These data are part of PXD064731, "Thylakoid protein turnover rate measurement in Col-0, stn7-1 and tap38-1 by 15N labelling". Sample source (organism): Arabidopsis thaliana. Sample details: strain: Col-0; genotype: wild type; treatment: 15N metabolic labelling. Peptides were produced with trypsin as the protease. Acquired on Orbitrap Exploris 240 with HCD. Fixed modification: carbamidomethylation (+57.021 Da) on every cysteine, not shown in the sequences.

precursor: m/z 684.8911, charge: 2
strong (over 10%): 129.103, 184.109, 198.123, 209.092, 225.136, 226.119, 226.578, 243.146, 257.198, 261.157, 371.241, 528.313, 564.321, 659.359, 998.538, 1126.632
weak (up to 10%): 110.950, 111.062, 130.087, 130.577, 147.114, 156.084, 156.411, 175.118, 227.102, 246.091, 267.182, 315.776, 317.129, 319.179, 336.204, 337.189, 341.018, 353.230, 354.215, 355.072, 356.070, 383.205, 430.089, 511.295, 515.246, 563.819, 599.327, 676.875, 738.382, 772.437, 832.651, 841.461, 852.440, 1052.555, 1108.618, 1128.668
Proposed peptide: NKKPEIMPGLNK
How sure: 0.99
Elemental formula: C60H105N17O17S
Precursor mass error: +5.9 ppm
Explained intensity: 75%
Bond coverage: 7 of 11
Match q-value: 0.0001
Residues the ladder does not order: N1-K2, P4-E5, P8-L10
Fragment annotation:
| m/z | ion |
|---|---|
| 147.114 | y1 +K |
| 261.157 | y2 +N |
| 528.313 | y5 +PGL |
| 659.359 | y6 +M |
| 772.437 | y7 +I |
| 998.538 | y9 +PE |
| 1126.632 | y10 +K |
| 563.819 | y10^2+ |
| 243.146 | b2 +NK |
| 371.241 | b3 +K |
| 841.461 | b7 |
| 1108.618 | b10 +PGL |
| 129.103 | y1-H2O |
| 130.087 | y1-NH3 |
| 511.295 | y5-NH3 |
| 225.136 | b2-H2O |
| 226.119 | b2-NH3 |
| 353.230 | b3-H2O |
| 354.215 | b3-NH3 |
| 209.092 | PE-H2O internal |
| 227.102 | PE internal |
| 257.198 | KK internal |